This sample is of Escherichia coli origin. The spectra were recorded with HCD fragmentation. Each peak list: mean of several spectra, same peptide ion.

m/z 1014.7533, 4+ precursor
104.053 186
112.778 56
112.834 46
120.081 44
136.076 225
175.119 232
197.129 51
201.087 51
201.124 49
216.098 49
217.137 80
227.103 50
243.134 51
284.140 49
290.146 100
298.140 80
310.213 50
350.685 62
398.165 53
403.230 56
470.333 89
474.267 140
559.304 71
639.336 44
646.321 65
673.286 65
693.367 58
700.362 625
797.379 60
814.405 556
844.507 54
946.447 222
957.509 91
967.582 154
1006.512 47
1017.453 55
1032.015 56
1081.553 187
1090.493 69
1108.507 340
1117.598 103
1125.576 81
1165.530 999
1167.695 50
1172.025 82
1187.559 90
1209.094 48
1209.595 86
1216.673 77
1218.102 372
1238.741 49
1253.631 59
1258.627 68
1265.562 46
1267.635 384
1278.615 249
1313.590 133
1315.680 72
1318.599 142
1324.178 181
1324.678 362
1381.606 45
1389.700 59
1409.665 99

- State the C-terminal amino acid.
  Arginine, i.e. R.

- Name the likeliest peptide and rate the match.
  ELDWEKTDGLMPVIVQHAVSGEVLMLGYMNPEALDR, probability 99%

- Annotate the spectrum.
  Imm-M (104.053), Imm-Y (136.076), y1 (175.119), PV internal (197.129), EA internal (201.087), PE internal (227.103), b2 (243.134), y2 (290.146), PEA internal (298.140), PVI internal (310.213), y6++ (350.685), y3 (403.230), y4 (474.267), b5 (673.286), y6 (700.362), y7-NH3 (797.379), y7 (814.405), b8 (1017.453), b18++ (1032.015), b19++ (1081.553), y9-H2O (1090.493), y9 (1108.507), y10 (1165.530), b10 (1187.559), b22-H2O++ (1209.094), b22-NH3++ (1209.595), b22++ (1218.102), b23-H2O++ (1258.627), b23++ (1267.635), y11 (1278.615), b11 (1318.599), b24++ (1324.178), b24++ isotope (1324.678), b25++ (1389.700), y12 (1409.665)

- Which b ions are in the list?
  b2, b5, b8, b10, b11, b18, b19, b22, b23, b24 and b25.

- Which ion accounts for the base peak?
  The ion observed at m/z 1165.530 is y10. It represents the last 10 residues (GYMNPEALDR), charge 1+.